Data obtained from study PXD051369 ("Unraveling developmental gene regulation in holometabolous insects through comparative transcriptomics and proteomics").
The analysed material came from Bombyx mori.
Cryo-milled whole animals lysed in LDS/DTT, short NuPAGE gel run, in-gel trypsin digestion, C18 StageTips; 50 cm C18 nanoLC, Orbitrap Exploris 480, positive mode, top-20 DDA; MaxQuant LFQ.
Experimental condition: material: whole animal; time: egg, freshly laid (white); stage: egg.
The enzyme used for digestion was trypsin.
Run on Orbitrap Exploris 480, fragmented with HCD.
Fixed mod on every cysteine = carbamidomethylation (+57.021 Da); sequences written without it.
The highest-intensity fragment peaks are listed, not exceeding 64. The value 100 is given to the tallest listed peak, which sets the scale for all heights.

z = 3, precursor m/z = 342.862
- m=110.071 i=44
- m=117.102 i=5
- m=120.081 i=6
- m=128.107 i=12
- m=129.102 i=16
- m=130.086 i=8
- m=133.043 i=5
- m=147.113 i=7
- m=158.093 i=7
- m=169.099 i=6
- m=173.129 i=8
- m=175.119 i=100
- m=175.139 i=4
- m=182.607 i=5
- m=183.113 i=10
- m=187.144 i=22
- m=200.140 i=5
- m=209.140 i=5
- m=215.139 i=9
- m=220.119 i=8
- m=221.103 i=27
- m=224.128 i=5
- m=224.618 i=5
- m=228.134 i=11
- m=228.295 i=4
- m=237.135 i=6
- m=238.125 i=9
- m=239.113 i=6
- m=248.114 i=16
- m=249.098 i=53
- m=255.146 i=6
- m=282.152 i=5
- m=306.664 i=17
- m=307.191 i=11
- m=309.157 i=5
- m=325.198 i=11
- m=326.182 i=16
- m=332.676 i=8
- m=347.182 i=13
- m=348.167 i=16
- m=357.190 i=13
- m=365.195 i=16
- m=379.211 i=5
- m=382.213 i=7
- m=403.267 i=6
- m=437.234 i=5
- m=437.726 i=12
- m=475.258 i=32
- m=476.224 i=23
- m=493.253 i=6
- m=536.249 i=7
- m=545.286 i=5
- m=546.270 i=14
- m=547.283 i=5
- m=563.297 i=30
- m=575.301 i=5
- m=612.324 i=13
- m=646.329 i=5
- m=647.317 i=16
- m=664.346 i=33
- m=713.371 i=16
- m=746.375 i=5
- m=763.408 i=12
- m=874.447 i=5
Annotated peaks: 175.119 [y1 +R], 475.258 [y4 +AQT], 612.324 [y5 +H], 306.664 [y5 2+], 713.371 [y6 +T], 357.190 [y6 2+], 158.093 [y1-NH3], 183.113 [b2-H2O], 173.129 [a2], 110.071 [imm(H)]
Match: VTLTHAQTR
Assignment confidence: 99%
Modified residues: none
Chemical formula: C43H75N15O14
Share of listed intensity explained: 31%
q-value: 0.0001
Order taken from the database: V1-L3, A6-T8